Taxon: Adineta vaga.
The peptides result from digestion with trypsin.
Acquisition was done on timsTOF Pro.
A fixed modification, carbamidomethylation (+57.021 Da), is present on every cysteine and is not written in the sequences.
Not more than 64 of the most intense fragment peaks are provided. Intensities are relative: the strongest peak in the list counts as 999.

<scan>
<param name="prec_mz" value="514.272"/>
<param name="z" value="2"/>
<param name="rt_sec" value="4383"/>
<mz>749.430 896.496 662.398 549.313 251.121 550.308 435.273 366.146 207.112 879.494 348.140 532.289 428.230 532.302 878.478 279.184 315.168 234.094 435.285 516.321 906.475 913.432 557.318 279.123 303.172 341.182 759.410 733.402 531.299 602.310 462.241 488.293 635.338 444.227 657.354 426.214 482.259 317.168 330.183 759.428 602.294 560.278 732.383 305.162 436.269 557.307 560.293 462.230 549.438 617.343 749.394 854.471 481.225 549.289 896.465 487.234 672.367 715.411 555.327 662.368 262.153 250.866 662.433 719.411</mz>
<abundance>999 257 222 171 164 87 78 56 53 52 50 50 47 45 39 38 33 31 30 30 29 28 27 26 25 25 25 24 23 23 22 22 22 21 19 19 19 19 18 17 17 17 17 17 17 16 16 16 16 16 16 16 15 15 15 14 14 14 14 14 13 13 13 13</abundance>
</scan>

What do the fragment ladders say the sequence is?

The precursor has m/z 514.272 and charge 2+, which gives a neutral mass of 1026.529 Da.

The y ions, taken from the C-terminus, build up from water plus a proton (19.018):
y 435.273: +416.255 = unidentified residues
y 549.313: +114.040 = N
y 662.398: +113.085 = L/I
y 749.430: +87.032 = S
y 896.496: +147.066 = F
Subtracting the last y ion from MH+: 131.04 = M

Result: MFSLN<gap 416.255>, incomplete where a mass is shown. I and L are not distinguished.

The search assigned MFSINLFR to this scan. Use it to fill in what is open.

LFR weighs 416.254, for the gap of 416.255.
Calculated mass 1026.532 Da; observed 1026.529 Da.

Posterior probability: 0.99
Peaks accounted for:
435.273	y3
549.313	y4
662.398	y5
749.430	y6
896.496	y7
366.146	b3
305.162	y2-NH3
531.299	y4-H2O
532.289	y4-NH3
878.478	y7-H2O
348.140	b3-H2O
251.121	a2
315.168	int SIN
462.230	int FSIN